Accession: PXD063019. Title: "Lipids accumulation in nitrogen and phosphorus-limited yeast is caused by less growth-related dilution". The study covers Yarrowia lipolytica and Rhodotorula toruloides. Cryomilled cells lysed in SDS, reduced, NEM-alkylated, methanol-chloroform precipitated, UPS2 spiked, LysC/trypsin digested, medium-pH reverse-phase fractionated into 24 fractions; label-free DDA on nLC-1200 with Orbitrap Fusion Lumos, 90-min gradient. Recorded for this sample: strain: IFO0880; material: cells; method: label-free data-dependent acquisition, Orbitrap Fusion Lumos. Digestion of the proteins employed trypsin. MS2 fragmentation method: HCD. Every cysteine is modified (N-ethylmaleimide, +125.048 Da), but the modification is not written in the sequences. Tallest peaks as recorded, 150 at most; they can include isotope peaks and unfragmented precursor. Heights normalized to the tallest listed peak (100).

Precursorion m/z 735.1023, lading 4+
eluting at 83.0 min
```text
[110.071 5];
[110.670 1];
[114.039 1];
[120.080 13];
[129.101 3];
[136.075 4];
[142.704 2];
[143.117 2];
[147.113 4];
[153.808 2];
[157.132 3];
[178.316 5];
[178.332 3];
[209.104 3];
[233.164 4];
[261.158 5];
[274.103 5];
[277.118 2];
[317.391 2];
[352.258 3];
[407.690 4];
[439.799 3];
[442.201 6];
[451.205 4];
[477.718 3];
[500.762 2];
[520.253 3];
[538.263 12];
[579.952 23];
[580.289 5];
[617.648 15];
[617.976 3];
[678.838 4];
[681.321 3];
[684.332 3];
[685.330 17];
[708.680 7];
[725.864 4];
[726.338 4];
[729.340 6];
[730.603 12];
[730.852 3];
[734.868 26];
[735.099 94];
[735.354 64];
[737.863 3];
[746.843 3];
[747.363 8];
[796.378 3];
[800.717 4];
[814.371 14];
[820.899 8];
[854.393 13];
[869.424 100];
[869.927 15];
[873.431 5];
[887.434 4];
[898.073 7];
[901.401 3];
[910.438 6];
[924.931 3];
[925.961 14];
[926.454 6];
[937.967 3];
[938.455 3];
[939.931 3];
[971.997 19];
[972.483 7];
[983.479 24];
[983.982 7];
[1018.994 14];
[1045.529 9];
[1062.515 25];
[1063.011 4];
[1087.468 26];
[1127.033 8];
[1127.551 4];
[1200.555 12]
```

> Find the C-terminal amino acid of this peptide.
K = lysine.

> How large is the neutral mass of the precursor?
Evaluating 4 × (m/z − 1.00728) gives 2936.380 Da.

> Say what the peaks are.
147.113: y1+
887.434: y7+
678.838: y11++
747.363: y12++
820.899: y13++
925.961: y15++
617.648: y15+++
983.479: y16++
1018.994: y17++
1062.515: y18++
708.680: y18+++
1127.033: y19++
800.717: y20+++
910.438: y23+++
209.104: b2+
538.263: b5+
685.330: b6+
814.371: b7+
407.690: b7++
901.401: b8+
451.205: b8++
1087.468: b10+
1200.555: b11+
869.424: b15++
579.952: b15+++
684.332: b18+++
854.393: b22+++
898.073: b23+++
129.101: y1-H2O+
520.253: b5-H2O+
442.201: b8-H2O++
477.718: b9-H2O++
730.603: p-H2O++++
730.852: p-NH3++++
735.099: p++++
233.164: int LF-CO
261.158: int LF
274.103: int SAD
277.118: int FE
110.071: imm H
120.080: imm F
136.075: imm Y
580.289: b15+++ 13C
735.354: p++++ 13C
869.927: b15++ 13C
983.982: y16++ 13C
1063.011: y18++ 13C

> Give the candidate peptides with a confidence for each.
HAESLFESADLPFHRPTDYFAEMVK
ID confidence: 99%
Close rivals: none